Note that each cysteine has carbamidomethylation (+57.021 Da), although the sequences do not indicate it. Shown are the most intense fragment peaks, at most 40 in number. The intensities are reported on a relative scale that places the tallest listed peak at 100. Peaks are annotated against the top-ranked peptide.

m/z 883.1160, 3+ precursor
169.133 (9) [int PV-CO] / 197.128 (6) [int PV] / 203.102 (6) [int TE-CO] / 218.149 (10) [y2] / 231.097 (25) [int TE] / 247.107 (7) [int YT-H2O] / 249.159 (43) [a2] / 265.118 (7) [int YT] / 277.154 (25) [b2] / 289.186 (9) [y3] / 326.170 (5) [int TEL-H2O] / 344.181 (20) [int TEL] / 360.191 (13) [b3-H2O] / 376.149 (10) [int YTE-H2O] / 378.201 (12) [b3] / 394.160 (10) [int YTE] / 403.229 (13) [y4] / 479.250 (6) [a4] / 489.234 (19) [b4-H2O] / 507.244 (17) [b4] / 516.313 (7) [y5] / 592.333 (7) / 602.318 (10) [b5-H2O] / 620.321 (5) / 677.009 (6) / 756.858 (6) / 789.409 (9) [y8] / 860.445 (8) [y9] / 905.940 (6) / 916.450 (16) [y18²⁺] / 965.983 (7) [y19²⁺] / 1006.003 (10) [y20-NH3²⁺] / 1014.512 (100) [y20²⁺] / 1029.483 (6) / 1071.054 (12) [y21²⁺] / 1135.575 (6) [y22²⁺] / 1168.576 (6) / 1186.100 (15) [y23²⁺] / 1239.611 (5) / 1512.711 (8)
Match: LYTELPVGECDRLGALAGSEINAAK
Assignment confidence: 99%
Chemical formula: C114H187N31O39S
Calculated monoisotopic mass: 2646.3323 Da
Precursor error: -2.3 ppm
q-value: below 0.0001
Taxon: Ruegeria pomeroyi
Observed mass: 2646.326 Da

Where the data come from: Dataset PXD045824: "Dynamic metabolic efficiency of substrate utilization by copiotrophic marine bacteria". Species in the dataset: Alteromonas macleodii and Ruegeria pomeroyi DSS-3. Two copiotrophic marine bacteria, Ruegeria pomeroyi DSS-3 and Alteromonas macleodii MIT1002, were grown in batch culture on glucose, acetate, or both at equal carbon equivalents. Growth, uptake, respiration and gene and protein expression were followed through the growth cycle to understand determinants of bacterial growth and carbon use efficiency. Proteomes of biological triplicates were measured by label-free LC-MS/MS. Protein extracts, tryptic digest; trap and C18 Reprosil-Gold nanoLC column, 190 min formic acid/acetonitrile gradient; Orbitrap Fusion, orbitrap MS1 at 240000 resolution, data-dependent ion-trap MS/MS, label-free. Sample details: strain: DSS-3; material: cells; medium: acetate. The peptides result from digestion with trypsin. Mass spectrometer used: Orbitrap Fusion.